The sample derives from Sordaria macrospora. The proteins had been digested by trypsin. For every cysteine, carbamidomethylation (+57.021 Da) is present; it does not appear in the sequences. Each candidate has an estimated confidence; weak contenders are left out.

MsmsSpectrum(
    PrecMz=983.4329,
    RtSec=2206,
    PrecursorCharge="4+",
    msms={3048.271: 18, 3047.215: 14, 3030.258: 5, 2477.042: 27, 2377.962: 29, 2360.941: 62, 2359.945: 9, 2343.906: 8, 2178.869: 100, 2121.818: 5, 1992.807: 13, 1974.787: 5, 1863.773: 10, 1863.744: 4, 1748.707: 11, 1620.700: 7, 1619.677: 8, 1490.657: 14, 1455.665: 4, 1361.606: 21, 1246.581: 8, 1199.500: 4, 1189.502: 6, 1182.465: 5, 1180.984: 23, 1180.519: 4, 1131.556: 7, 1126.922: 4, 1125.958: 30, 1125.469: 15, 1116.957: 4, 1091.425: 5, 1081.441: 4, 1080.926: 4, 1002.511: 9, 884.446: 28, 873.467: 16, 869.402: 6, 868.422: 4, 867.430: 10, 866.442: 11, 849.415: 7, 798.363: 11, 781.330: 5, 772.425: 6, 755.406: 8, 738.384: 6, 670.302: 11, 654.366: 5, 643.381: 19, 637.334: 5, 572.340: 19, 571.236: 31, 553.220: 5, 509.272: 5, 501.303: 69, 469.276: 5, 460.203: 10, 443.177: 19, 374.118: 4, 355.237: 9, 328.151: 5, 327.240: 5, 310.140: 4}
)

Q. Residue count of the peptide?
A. Peptide length = 36 residues.

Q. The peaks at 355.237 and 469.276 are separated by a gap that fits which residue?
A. Taking the difference yields 114.039, in agreement with asparagine (N), residue mass 114.043.

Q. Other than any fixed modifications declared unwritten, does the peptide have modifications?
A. The answer is no.

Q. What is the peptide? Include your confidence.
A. AAIVNGQTEPTEDQVQAGEEDEEEDDEETEAAPKEK
Est. probability: 99%

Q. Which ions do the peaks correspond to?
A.
- 2178.87: y19
- 501.30: y4
- 2360.94: y21-NH3
- 571.24: PTEDQ internal
- 2377.96: y21
- 884.45: b9
- 2477.04: y22
- 1180.98: y21-NH3^2+
- 1361.61: y12
- 572.34: y5
- 443.18: PTED internal
- 643.38: y6
- 873.47: y8
- 1125.47: y20^2+
- 1490.66: y13
- 3047.22: y27
- 1992.81: y17
- 1748.71: y15
- 866.44: b9-H2O
- 670.30: PTEDQV internal
- 867.43: b9-NH3
- 1863.77: y16
- 2359.95: y21-H2O
- 1002.51: y9
- 355.24: b4
- 755.41: b8
- 1246.58: y11
- 1619.68: y14
- 1131.56: y10
- 1189.50: y21^2+
- 772.43: y7
- 738.38: b8-NH3
- 328.15: TEP internal
- 2121.82: y18
- 509.27: b6-NH3
- 3030.26: y27-NH3
- 654.37: b7
- 469.28: b5
- 327.24: a4
- 1974.79: y17-H2O
- 637.33: b7-NH3
- 1080.93: y19-H2O^2+
- 310.14: TEP-H2O internal
- 1081.44: y19-NH3^2+
- 374.12: EED internal
- 1116.96: y20-NH3^2+

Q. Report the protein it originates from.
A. Nucleosome assembly protein (SMACR_04506, A0A8S9A309), residues 233 to 268.